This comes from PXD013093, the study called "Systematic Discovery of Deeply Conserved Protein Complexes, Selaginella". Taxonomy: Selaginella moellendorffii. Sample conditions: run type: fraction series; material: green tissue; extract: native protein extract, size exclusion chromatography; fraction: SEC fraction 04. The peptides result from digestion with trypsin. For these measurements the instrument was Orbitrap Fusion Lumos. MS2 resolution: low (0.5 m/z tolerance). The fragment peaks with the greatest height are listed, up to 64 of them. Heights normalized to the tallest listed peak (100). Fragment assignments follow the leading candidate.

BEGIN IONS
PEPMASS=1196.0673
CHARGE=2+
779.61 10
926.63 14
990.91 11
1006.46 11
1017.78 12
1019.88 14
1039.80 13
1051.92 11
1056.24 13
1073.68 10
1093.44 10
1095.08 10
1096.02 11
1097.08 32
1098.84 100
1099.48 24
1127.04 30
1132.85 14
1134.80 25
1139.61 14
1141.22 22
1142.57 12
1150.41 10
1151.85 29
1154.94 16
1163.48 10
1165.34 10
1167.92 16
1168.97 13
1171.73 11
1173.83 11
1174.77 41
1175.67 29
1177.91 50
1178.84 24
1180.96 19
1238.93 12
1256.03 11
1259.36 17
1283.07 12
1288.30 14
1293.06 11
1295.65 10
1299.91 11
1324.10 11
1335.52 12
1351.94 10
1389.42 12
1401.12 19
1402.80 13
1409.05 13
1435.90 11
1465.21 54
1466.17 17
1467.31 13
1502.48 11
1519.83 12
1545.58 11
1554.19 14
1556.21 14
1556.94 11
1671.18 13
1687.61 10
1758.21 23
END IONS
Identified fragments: 779.61 (y8), 926.63 (y9), 1039.80 (y10), 1167.92 (y11), 1168.97 (y11+i), 1238.93 (y12), 1351.94 (y13), 1409.05 (y14), 1556.21 (y15), 1671.18 (y16), 1758.21 (y17)
Proposed sequence: NYDAAVSDFGLAQLFNSSSAASR 90%
Theoretical neutral mass: 2390.1139 Da
Mass error: +2.6 ppm
Intensity explained: 14%
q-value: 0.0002
Protein: Protein kinase domain-containing protein (SELMODRAFT_119396, D8QPS4)
Precursor neutral mass: 2390.120 Da
Order not shown by the fragments: N1-V6, N16-R23